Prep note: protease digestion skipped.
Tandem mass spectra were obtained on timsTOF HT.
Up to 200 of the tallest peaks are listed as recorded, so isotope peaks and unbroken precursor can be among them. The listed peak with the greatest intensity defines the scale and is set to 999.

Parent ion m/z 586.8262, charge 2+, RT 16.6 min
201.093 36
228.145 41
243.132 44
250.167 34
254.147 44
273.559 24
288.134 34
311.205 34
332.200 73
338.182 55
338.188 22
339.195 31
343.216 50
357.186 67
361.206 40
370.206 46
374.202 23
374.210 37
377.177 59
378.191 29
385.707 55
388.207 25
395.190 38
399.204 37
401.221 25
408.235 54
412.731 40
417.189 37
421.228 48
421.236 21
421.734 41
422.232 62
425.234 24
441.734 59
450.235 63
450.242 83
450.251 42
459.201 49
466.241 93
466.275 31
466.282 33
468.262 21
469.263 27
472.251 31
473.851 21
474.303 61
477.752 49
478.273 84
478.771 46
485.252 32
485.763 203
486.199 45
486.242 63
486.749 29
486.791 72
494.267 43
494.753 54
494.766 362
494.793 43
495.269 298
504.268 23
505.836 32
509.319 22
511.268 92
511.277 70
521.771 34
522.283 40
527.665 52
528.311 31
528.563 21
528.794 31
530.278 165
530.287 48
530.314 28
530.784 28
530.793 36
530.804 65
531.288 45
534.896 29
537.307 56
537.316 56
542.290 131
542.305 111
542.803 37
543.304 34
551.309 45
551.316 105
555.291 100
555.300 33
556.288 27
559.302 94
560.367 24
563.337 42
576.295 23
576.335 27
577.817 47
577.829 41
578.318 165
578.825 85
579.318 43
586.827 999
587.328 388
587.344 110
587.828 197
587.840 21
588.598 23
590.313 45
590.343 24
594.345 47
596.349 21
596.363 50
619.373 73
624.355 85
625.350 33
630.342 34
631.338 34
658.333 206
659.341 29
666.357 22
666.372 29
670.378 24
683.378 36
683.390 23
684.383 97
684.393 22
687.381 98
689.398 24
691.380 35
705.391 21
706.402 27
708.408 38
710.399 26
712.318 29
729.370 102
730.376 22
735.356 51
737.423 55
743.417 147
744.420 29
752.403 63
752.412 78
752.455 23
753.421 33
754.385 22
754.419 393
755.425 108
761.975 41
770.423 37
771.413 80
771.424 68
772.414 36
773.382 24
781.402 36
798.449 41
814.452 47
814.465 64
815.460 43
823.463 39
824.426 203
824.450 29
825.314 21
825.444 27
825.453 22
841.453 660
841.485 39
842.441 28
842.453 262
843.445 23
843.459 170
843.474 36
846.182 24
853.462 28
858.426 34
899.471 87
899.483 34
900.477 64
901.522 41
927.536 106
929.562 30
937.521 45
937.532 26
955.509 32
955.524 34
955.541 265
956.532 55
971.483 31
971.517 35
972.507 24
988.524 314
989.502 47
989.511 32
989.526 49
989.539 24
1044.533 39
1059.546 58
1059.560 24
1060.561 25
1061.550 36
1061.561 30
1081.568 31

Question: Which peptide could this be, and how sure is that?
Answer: LAFSAKSHIQA (99%)

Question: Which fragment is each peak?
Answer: [(332.200, "b(3)"), (338.182, "internal SHI"), (374.202, "internal SAKS"), (401.221, "b(4)-H2O"), (412.731, "b(8)-H2O 2+"), (421.228, "y(8) 2+"), (421.734, "y(8) 2+ M+1"), (466.241, "internal SHIQ"), (466.282, "internal KSHI"), (468.262, "y(4)"), (469.263, "b(9)-H2O 2+"), (472.251, "b(5)-H2O"), (478.273, "b(9) 2+"), (478.771, "b(9) 2+ M+1"), (485.763, "y(9)-H2O 2+"), (486.242, "y(9)-NH3 2+"), (494.766, "y(9) 2+"), (495.269, "y(9) 2+ M+1"), (521.771, "y(10)-NH3 2+"), (530.287, "y(10) 2+"), (530.784, "y(10) 2+ M+1"), (530.793, "y(10) 2+ M+1"), (542.305, "b(10) 2+"), (542.803, "b(10) 2+ M+1"), (543.304, "b(10) 2+ M+2"), (555.291, "y(5)"), (577.817, "prec-H2O 2+"), (578.318, "prec-NH3 2+"), (578.825, "prec-NH3 2+ M+1"), (586.827, "prec 2+"), (587.328, "prec 2+ M+1"), (587.828, "prec 2+ M+2"), (666.357, "y(6)-NH3"), (683.378, "y(6)"), (687.381, "b(7)-H2O"), (705.391, "b(7)"), (754.419, "y(7)"), (755.425, "y(7) M+1"), (814.465, "a(8)"), (824.426, "b(8)-H2O"), (841.453, "y(8)"), (842.441, "b(8)"), (842.453, "y(8) M+1"), (843.445, "b(8) M+1"), (843.459, "y(8) M+2"), (937.521, "b(9)-H2O"), (955.541, "b(9)"), (971.483, "y(9)-NH3"), (988.524, "y(9)"), (989.526, "y(9) M+1"), (1059.546, "y(10)")]